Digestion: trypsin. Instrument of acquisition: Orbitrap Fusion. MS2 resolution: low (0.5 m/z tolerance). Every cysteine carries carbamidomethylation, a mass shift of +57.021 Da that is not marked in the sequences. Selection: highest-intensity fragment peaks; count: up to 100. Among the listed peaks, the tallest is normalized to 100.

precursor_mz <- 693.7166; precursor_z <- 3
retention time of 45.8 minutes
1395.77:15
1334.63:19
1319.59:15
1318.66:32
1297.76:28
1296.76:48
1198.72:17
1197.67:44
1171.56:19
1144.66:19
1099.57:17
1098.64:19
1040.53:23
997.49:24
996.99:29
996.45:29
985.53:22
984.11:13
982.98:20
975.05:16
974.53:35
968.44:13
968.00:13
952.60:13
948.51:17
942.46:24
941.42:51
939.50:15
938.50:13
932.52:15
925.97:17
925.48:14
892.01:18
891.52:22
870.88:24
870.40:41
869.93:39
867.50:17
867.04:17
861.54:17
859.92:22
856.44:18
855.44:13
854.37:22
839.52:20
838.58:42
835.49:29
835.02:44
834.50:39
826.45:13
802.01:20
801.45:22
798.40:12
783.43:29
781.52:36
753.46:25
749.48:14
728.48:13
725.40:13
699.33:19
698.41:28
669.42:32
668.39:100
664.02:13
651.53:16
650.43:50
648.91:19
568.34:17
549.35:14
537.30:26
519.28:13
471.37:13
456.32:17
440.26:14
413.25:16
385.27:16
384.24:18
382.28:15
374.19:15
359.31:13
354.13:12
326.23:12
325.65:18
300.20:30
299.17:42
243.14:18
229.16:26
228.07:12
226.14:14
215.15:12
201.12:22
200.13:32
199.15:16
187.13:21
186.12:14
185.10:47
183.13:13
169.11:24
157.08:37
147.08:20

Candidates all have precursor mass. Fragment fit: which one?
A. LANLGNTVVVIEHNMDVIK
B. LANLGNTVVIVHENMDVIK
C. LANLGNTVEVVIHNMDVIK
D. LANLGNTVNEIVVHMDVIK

LANLGNTVVVIEHNMDVIK, labeled A. b and y ions matched in the spectrum: 15 for A, 12 for B, 11 for C and 10 for D.

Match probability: 0.99
Explained peaks: 147.08: y1+ | 157.08: a2+ | 185.10: b2+ | 243.14: y2-NH3+ | 299.17: b3+ | 359.31: y3+ | 384.24: a4+ | 456.32: y4-H2O+ | 648.91: y11++ | 698.41: y12++ | 783.43: b8+ | 834.50: y15++ | 856.44: y7+ | 968.44: y8-NH3+ | 985.53: y8+ | 1098.64: y9+ | 1197.67: y10+ | 1198.72: y10+ isotope | 1296.76: y11+ | 1297.76: y11+ isotope | 1395.77: y12+